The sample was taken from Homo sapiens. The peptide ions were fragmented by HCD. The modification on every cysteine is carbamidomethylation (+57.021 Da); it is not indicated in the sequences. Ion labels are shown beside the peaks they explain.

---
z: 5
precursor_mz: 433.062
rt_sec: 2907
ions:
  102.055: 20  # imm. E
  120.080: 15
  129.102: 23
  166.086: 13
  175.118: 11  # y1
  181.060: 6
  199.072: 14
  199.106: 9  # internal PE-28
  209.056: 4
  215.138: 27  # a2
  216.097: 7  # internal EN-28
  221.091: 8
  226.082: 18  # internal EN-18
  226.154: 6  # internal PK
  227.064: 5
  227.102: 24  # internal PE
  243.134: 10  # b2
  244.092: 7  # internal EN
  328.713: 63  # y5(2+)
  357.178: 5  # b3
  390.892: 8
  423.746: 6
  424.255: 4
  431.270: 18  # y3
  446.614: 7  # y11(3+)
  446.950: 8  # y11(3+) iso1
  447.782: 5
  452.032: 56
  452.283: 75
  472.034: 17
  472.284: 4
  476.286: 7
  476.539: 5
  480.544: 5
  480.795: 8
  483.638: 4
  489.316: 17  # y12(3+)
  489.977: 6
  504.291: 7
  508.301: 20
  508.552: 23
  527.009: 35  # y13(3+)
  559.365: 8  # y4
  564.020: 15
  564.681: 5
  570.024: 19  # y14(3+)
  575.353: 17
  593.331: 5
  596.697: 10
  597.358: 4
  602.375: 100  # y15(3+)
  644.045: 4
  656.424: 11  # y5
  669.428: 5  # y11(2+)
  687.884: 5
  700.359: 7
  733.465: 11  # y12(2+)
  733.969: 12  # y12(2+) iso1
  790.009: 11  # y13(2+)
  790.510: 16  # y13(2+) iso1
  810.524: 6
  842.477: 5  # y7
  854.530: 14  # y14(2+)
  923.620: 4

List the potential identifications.
LENPEIKIRILGEPKQKR - 99%

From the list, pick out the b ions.
b2 and b3.

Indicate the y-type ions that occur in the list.
y1, y3, y4, y5, y7, y11, y12, y13, y14 and y15.